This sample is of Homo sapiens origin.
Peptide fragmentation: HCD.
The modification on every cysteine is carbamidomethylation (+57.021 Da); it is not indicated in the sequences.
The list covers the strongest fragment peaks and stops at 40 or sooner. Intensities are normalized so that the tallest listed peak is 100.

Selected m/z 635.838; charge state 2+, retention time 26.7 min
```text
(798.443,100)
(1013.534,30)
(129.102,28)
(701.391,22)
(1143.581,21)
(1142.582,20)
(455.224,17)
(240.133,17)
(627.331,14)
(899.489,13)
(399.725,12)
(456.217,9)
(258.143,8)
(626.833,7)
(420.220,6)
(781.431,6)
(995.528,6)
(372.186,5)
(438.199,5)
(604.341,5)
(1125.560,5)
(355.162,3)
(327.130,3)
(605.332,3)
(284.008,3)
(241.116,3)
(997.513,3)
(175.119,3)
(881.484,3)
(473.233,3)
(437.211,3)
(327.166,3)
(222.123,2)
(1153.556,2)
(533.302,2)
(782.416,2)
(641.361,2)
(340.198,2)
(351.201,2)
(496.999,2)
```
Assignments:
- 175.119: y1
- 240.133: b2-H2O
- 241.116: b2-NH3
- 258.143: b2
- 351.201: y7 2+
- 355.162: b3-NH3
- 372.186: b3
- 399.725: y8 2+
- 420.220: y4
- 455.224: b4-H2O
- 473.233: b4
- 533.302: y5
- 604.341: y6
- 626.833: precursor-H2O 2+
- 627.331: precursor-NH3 2+
- 701.391: y7
- 798.443: y8
- 881.484: y9-H2O
- 899.489: y9
- 1013.534: y10
- 1125.560: y11-NH3
- 1142.582: y11
- 1143.581: y11 iso1
Top candidate: KENTPPALSGTR
Match confidence: near certain
Calculated monoisotopic mass: 1269.6677 Da; From protein: Ribonucleoside-diphosphate reductase subunit M2 (RRM2, P31350); Location: 30-41; Species: Homo sapiens; Measured neutral mass: 1269.661 Da; Order not shown by the fragments: S9-T11